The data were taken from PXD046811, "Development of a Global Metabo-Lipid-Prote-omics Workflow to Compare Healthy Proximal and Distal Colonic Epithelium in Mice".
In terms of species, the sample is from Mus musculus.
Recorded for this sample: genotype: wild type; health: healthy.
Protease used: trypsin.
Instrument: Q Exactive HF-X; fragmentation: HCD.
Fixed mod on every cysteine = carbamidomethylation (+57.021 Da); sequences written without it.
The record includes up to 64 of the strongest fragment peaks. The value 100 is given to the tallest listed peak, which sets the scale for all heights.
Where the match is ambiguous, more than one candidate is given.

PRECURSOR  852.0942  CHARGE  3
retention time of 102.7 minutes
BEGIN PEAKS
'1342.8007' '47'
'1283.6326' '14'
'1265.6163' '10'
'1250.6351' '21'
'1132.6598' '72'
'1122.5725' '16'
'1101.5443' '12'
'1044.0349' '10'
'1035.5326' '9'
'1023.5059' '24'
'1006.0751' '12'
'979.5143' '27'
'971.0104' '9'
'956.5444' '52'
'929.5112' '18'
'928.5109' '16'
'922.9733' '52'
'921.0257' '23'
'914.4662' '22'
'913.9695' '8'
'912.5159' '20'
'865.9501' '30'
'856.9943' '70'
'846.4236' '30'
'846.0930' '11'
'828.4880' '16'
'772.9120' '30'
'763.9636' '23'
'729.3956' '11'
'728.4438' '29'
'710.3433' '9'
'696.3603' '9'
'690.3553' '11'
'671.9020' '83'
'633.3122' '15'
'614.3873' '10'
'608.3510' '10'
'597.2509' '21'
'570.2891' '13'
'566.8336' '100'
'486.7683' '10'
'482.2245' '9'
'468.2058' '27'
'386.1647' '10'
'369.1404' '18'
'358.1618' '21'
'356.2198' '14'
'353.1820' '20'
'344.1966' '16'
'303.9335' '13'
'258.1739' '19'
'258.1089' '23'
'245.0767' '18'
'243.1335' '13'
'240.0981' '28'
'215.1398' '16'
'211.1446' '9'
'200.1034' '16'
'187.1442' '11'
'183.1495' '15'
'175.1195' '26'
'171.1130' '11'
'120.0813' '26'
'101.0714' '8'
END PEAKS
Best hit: (pyro)-QQLDELNWSTALAEGERDALRR [99%]
Formula: C108H172N34O38
Theoretical neutral mass: 2553.2572 Da
Error: +1.4 ppm
Share of listed intensity explained: 33%
Bond coverage: 11 of 21
Protein's organism: Mus musculus
Residues whose order the peaks leave open: Q1-Q2, T10-E14, G15-D18, A19-R21
Assigned peaks: 101.0714 -> imm(Q); 175.1195 -> y1; 240.0981 -> b2; 258.1089 -> int(AEG); 258.1739 -> y4^2; 353.1820 -> b3; 358.1618 -> int(LDE); 468.2058 -> b4; 486.7683 -> y8^2; 597.2509 -> b5; 710.3433 -> b6; 729.3956 -> y13^2; 772.9120 -> y14^2; 846.0930 -> precursor-18^3; 846.4236 -> precursor-17^3; 865.9501 -> y15^2; 913.9695 -> y16-18^2; 914.4662 -> y16-17^2; 922.9733 -> y16^2; 971.0104 -> y17-17^2; 979.5143 -> y17^2; 1035.5326 -> y18-17^2; 1044.0349 -> y18^2; 1101.5443 -> y19^2
Probable co-eluting peptide: LTFFNSTLNTSGLVAQGEALPIPGAHRPGLVTK (4+), giving 215.1398 -> b2; 614.3873 -> y6; 1132.6598 -> y11; 1283.6326 -> b12; 1342.8007 -> y13